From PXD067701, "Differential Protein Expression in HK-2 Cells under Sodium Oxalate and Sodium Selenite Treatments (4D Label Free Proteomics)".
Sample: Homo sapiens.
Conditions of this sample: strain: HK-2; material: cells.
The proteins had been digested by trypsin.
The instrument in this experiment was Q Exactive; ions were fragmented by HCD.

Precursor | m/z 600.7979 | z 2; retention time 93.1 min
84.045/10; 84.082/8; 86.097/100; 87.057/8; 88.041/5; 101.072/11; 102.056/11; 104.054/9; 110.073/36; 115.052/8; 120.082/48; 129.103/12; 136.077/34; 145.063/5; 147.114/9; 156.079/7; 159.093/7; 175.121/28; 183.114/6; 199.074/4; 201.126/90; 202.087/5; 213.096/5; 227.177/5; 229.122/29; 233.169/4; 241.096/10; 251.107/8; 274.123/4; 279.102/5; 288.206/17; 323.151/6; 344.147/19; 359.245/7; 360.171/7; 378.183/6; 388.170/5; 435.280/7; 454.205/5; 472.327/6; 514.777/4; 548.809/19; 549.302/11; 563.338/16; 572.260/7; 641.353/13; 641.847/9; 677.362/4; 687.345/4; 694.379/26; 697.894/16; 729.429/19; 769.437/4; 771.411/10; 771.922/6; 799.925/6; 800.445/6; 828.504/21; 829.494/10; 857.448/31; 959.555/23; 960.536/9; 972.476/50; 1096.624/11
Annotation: 175.121 -> y1+ | 288.206 -> y2+ | 435.280 -> y3+ | 563.338 -> y4+ | 694.379 -> y5+ | 857.448 -> y6+ | 972.476 -> y7+ | 229.122 -> b2+ | 344.147 -> b3+ | 677.362 -> y5-NH3+ | 88.041 -> a1+ | 201.126 -> a2+ | 251.107 -> int(DY-CO) | 279.102 -> int(DY) | 84.045 -> Q-NH3 immonium | 86.097 -> L/I immonium | 101.072 -> Q immonium | 104.054 -> M immonium | 120.082 -> F immonium | 136.077 -> Y immonium
What it could be:
#1 DLDYMQFIR | 99%
PTMs: none | Formula: C54H81N13O16S | Calculated mass: 1199.5645 Da | Mass error: +13.9 ppm | Bond coverage: 7 of 8 | From protein: Small ribosomal subunit protein uS9m (MRPS9, P82933) | Location: 215-223 | Species: Homo sapiens